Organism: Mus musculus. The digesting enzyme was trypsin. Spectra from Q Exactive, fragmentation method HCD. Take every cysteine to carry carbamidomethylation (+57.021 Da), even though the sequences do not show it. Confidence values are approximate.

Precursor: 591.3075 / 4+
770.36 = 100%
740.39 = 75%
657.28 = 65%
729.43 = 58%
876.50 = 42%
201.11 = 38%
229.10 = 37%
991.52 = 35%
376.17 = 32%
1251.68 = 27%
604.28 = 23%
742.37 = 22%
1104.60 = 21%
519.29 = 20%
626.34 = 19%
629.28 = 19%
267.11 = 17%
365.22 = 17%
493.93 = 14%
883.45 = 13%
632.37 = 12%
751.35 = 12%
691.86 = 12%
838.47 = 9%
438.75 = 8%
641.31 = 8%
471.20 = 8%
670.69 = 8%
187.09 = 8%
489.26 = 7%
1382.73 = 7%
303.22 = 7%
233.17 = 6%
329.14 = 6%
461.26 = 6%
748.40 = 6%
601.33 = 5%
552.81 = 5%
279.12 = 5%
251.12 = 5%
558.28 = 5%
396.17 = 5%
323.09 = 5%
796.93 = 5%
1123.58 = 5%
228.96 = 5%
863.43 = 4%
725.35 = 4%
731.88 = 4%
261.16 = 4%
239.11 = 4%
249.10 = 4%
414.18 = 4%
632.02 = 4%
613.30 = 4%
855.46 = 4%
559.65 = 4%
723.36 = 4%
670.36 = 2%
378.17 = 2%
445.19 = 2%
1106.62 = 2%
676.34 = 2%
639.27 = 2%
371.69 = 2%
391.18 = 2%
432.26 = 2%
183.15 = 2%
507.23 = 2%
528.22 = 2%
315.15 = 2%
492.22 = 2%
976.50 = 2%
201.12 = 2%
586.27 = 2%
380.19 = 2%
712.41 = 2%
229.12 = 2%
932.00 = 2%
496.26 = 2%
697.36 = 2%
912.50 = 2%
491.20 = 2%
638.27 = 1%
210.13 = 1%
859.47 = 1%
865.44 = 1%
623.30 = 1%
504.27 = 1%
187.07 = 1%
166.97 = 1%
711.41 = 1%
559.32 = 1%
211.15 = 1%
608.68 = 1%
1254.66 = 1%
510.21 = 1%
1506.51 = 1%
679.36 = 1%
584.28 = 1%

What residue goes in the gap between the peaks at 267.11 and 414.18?
The difference is 147.07, which corresponds to phenylalanine (F), residue mass 147.07.

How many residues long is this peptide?
The peptide is 19 residues long.

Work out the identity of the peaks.
ion	m/z
y2 +RK	303.22
y3 +E	432.26
y4 +S	519.29
y5 +L	632.37
y6 +P	729.43
y6²⁺	365.22
y7 +F	876.50
y7²⁺	438.75
y8 +D	991.52
y8²⁺	496.26
y9 +L	1104.60
y9²⁺	552.81
y10 +F	1251.68
y10²⁺	626.34
y11 +M	1382.73
y11²⁺	691.86
y12²⁺ +P	740.39
y12³⁺	493.93
y13²⁺ +I	796.93
b2 +HE	267.11
b3 +F	414.18
b4 +G	471.20
b5 +W	657.28
b5²⁺	329.14
b6 +I	770.36
b7 +I	883.45
y6-H2O	711.41
y6-NH3	712.41
y7-NH3	859.47
y12-NH3²⁺	731.88
b2-H2O	249.10
b3-H2O	396.17
b5-H2O	639.27
b7-H2O	865.44
a2	239.11
a5	629.28
a6	742.37
a7	855.46
IP-CO internal	183.15
PM-CO internal	201.11
LS internal	201.12
IP internal	211.15
PM internal	229.10
FL-CO internal	233.17
MF-CO internal	251.12
FL internal	261.16
MF internal	279.12
PMF internal	376.17
FGW internal	391.18
IPMF internal	489.26
MFLD internal	507.23
PMFLD internal	604.28
PMFLDF internal	751.35

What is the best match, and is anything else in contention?
HEFGWIIPMFLDFPLSERK [firm, 99%]

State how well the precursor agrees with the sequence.
+1.2 ppm, based on a calculated m/z of 591.3068.